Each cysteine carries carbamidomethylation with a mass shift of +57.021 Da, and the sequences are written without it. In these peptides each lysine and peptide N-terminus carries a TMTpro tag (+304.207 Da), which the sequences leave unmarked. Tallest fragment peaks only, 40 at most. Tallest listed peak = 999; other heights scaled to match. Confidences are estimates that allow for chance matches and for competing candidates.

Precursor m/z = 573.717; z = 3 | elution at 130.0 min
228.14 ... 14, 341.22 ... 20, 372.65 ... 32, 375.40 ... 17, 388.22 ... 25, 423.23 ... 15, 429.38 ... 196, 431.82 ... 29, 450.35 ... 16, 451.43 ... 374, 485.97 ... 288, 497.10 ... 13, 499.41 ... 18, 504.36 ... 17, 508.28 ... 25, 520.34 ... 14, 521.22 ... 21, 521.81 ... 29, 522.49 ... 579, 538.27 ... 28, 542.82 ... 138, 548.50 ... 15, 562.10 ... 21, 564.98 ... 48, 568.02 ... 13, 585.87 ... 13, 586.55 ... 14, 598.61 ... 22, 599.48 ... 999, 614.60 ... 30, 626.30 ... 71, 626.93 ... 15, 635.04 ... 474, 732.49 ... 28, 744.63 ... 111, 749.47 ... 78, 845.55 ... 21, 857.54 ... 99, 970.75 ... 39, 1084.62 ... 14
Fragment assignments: y1 at 451.43, y2 at 522.49, y4 at 749.47, y5^2 at 431.82, y7^2 at 538.27, b5 at 744.63, b6 at 857.54, b6^2 at 429.38, b7 at 970.75, b7^2 at 485.97, b8^2 at 542.82, b9^2 at 599.48, b10^2 at 635.04, y4-17 at 732.49, y5-17 at 845.55
Hits:
1) IGLGVILNLAK (99%)
Modifications: only the fixed ones; Formula: C68[13C]14H145N15[15N]4O19; Theoretical neutral mass: 1718.1315 Da; Bonds covered: 7 of 10; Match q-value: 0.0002; Source protein: NAD(+) hydrolase SARM1 (Sarm1, Q6PDS3); Protein positions: 163-173; Observed mass: 1718.129 Da

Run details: Species sampled: Mus musculus. The proteins underwent trypsin digestion. Run on Orbitrap Eclipse, fragmented with CID. Fragment masses are of low resolution, good to about 0.5 m/z.